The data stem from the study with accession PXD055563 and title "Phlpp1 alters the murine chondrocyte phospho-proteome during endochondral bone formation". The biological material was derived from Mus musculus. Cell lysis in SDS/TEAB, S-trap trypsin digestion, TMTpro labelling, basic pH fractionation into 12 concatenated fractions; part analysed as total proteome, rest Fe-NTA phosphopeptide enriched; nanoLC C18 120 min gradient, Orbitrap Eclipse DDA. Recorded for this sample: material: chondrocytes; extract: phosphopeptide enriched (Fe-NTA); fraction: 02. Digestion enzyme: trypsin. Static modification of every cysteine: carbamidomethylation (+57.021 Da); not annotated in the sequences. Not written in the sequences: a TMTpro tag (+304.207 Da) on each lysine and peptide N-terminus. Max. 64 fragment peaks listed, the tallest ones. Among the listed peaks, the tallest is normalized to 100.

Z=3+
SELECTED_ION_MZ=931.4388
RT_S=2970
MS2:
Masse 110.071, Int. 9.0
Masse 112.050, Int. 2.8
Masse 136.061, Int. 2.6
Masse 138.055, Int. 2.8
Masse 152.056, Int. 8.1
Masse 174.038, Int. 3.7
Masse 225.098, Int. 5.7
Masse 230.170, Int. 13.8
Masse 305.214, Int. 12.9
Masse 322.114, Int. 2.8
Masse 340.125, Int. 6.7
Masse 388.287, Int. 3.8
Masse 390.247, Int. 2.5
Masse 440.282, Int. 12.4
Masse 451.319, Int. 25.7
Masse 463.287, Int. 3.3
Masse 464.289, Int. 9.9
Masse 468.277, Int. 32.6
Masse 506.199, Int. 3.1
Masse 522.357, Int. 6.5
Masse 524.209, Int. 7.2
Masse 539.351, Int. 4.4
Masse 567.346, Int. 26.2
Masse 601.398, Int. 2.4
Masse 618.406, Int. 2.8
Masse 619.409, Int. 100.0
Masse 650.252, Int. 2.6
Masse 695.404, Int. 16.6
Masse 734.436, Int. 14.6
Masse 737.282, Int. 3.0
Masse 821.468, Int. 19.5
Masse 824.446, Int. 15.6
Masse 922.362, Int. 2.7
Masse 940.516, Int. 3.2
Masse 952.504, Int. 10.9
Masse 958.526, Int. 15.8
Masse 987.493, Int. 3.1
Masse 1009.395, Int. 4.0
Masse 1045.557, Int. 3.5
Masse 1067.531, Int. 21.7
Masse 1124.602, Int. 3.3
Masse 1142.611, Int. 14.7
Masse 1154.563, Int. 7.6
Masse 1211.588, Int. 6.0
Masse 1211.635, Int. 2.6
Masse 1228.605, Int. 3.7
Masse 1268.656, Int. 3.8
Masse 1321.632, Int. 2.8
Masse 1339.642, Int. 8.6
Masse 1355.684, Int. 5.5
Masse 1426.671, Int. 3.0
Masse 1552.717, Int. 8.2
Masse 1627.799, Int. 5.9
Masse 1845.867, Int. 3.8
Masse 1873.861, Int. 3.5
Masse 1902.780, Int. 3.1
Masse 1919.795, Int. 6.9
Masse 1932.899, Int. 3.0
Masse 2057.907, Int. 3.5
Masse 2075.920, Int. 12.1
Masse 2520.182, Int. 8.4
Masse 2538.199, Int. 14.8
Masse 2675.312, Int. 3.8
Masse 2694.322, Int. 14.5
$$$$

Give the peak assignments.
y1 = 451.319; y2 = 522.357; y3 = 619.409; y4 = 734.436; y5 = 821.468; y6 = 958.526; y7 = 1045.557; y8 = 1142.611; b1 = 468.277; b2 = 567.346; b3 = 695.404; b4 = 824.446; b5 = 952.504; b6 = 1067.531; b7 = 1154.563; b8 = 1211.588; b9 = 1339.642; b10 = 1426.671; y3-H2O = 601.398; y6-H2O = 940.516; y8-H2O = 1124.602; y9-H3PO4 = 1211.635; y10-H3PO4 = 1268.656; y11-H3PO4 = 1355.684; y14-H3PO4 = 1627.799; b9-H2O = 1321.632; b12-H3PO4 = 1552.717; b15-H3PO4 = 1873.861; b17-H3PO4 = 2075.920; a1 = 440.282; a2 = 539.351; SH internal = 225.098; HSD-H2O internal = 322.114; HSD internal = 340.125; PSHSD internal = 524.209; imm. H = 110.071; tag ion = 305.214

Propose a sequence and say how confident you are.
  YVQEQDSGQSGS[Phospho]PSHSDPAK, near certain